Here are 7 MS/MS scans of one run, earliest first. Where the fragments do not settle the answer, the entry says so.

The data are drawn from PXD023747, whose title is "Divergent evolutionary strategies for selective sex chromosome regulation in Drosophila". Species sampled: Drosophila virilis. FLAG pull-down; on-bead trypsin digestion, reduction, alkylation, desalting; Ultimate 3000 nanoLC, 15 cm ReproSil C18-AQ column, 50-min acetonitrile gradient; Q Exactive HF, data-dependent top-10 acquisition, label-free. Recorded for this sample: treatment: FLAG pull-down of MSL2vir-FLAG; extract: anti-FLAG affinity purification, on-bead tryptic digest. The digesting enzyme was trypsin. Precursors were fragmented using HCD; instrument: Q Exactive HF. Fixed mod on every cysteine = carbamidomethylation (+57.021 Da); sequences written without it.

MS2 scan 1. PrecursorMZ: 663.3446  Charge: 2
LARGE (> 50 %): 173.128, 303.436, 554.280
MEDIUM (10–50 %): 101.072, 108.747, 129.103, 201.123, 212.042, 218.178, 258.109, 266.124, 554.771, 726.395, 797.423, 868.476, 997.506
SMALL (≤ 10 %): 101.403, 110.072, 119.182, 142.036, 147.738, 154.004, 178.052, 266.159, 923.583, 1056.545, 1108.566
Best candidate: TVQEAASNLQHK
Chance of being right: 90%
Assigned peaks: 101.072: Q immonium; 110.072: H immonium; 129.103: y1-H2O; 173.128: a2; 201.123: b2; 258.109: internal QE; 266.124: internal QH; 266.159: y2-H2O; 554.280: y10-H2O^2; 554.771: y10-NH3^2; 726.395: y6; 797.423: y7; 868.476: y8; 997.506: y9

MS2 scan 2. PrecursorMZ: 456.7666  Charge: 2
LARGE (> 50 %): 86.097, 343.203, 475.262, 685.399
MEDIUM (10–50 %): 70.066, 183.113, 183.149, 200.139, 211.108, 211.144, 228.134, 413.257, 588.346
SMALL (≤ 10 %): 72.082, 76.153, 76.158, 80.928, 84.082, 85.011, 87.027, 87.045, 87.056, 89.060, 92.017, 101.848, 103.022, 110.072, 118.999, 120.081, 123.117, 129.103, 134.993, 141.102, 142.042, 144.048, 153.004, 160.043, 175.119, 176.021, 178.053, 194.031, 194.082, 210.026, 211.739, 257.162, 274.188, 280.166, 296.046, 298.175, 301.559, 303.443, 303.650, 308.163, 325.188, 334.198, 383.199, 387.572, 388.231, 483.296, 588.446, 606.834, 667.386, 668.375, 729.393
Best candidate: LNPLSNVR
Chance of being right: 99%
Assigned peaks: 70.066: P immonium; 72.082: V immonium; 86.097: L/I immonium; 87.056: N immonium; 175.119: y1; 183.149: internal PL-CO; 200.139: a2; 211.108: b2-NH3; 211.144: internal PL; 228.134: b2; 257.162: y2-NH3; 274.188: y2; 280.166: internal PLS-H2O; 298.175: internal PLS; 308.163: b3-NH3; 325.188: b3; 334.198: y6-H2O^2; 343.203: y6^2; 388.231: y3; 475.262: y4; 588.346: y5; 667.386: y6-H2O; 668.375: y6-NH3; 685.399: y6

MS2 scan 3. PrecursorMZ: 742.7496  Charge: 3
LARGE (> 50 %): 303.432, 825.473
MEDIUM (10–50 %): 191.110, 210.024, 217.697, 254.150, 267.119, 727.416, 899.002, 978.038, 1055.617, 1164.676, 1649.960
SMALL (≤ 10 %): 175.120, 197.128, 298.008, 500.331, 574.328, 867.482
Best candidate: ATVSAFPVTSTPVKARGPPASGK
Chance of being right: 60%
Close rivals: something unlisted (40%)
Assigned peaks: 197.128: internal PV; 254.150: b3-H2O; 574.328: y12-NH3^2; 727.416: y15^2; 825.473: y17^2; 899.002: y18^2; 978.038: y20^2; 1164.676: y12; 1649.960: y17

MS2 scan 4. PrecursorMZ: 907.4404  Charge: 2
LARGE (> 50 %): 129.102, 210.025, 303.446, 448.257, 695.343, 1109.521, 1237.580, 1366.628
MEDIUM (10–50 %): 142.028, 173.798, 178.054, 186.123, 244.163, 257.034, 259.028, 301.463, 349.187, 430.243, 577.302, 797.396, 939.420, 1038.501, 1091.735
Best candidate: YGKVEQAVEDQFTSGR
Chance of being right: 99%
Assigned peaks: 186.123: internal GK; 349.187: b3; 430.243: b4-H2O; 448.257: b4; 577.302: b5; 695.343: y6; 797.396: y14^2; 939.420: y8; 1038.501: y9; 1109.521: y10; 1237.580: y11; 1366.628: y12

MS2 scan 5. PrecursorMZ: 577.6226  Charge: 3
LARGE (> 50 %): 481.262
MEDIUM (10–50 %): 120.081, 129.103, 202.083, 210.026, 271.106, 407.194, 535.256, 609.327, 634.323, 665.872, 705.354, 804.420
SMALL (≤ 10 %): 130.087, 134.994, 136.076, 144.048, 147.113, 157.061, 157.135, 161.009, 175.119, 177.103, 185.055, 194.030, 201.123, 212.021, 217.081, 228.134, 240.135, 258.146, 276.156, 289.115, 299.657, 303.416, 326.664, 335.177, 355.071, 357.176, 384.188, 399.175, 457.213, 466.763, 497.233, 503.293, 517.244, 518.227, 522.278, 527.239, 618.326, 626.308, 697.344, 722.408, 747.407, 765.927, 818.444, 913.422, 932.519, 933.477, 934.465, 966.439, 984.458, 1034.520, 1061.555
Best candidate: GFGHQVATDALVQMEK
Chance of being right: 99%
Assigned peaks: 120.081: F immonium; 129.103: y1-H2O; 130.087: y1-NH3; 147.113: y1; 177.103: a2; 258.146: y2-H2O; 276.156: y2; 399.175: b4; 407.194: y3; 457.213: b9^2; 517.244: y4-H2O; 518.227: y4-NH3; 527.239: b5; 535.256: y4; 626.308: b6; 634.323: y5; 697.344: b7; 747.407: y6; 818.444: y7; 913.422: b9; 933.477: y8; 966.439: b10-H2O; 984.458: b10; 1034.520: y9
Probably mixed in: SNSLLGVEKVSDQLSR, charge 3, m/z 577.98; its peaks: 175.119: y1; 202.083: b2; 289.115: b3; 503.293: y4; 618.326: y5; 705.354: y6; 804.420: y7; 932.519: y8; 1061.555: y9

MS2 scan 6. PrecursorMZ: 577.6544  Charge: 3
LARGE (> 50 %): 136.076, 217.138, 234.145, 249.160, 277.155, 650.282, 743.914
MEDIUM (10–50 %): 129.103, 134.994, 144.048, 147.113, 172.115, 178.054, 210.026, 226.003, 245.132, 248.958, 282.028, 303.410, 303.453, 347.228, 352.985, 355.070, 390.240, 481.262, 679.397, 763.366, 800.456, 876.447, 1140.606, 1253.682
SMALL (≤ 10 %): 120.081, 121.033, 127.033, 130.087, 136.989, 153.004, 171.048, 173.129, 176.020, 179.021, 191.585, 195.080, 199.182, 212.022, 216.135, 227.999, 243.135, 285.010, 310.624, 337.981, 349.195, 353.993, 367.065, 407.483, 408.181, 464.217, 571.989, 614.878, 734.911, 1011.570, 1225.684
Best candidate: MLEEQSQRVLGLISK
Chance of being right: 99%
Assigned peaks: 129.103: y1-H2O; 130.087: y1-NH3; 147.113: y1; 216.135: y2-H2O; 217.138: a2; 234.145: y2; 245.132: b2; 347.228: y3; 614.878: y11^2; 679.397: y12^2; 734.911: y13-H2O^2; 743.914: y13^2; 800.456: y14^2

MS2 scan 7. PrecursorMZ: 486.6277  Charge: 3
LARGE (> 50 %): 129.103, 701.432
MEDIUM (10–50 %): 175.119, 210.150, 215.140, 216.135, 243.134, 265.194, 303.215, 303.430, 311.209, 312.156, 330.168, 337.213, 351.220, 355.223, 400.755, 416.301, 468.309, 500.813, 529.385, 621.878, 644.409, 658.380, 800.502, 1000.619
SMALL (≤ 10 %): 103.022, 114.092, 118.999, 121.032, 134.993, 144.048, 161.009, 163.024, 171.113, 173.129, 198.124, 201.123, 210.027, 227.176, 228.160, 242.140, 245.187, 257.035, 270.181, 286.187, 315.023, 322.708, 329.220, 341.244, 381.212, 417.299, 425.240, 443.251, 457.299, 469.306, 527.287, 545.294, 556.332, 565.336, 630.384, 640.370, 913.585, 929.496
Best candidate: SKLESLVGDLIKR
Chance of being right: 99%
Assigned peaks: 173.129: internal SL-CO; 175.119: y1; 198.124: b2-H2O; 201.123: internal SL; 215.140: internal LE-CO; 216.135: b2; 227.176: internal LI; 243.134: internal LE; 265.194: y4^2; 270.181: internal LVG; 286.187: y2-NH3; 303.215: y2; 311.209: b3-H2O; 312.156: internal LES-H2O; 322.708: y5^2; 329.220: b3; 330.168: internal LES; 351.220: y6^2; 400.755: y7^2; 416.301: y3; 443.251: internal LESL; 457.299: y8^2; 500.813: y9^2; 527.287: b5-H2O; 529.385: y4; 545.294: b5; 556.332: y10-H2O^2; 565.336: y10^2; 621.878: y11^2; 630.384: a6; 640.370: b6-H2O; 644.409: y5; 658.380: b6; 701.432: y6; 800.502: y7; 913.585: y8; 929.496: b9; 1000.619: y9